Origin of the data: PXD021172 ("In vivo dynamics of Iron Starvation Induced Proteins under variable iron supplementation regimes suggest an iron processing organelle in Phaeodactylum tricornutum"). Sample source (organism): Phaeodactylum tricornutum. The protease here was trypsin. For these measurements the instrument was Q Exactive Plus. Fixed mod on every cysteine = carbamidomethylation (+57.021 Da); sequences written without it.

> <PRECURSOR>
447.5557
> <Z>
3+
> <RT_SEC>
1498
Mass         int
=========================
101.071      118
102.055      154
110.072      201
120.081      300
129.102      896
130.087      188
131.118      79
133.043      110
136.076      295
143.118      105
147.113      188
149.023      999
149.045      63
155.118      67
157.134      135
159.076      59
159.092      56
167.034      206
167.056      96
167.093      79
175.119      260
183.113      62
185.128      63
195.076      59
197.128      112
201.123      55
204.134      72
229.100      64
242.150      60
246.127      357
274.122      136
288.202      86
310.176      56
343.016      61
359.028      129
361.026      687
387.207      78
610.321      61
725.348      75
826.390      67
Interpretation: CLLQTN(deam)GDKYK
Probability: 0.98
Also possible: none
PTMs: deamidation on N6
Elemental formula: C57H93N15O20S
Error: +0.8 ppm
Share of listed intensity explained: 38%
Bonds covered: 7 of 10
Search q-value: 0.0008
Species: Phaeodactylum tricornutum
Residues whose order the peaks leave open: C1-L2, G7-K9
Ions assigned: 101.071 imm(Q), 129.102 y_1-H2O, 130.087 y_1-NH3, 133.043 a_1, 136.076 imm(Y), 147.113 y_1, 246.127 a_2, 274.122 b_2, 310.176 y_2, 387.207 b_3, 610.321 y_5, 725.348 y_6, 826.390 y_7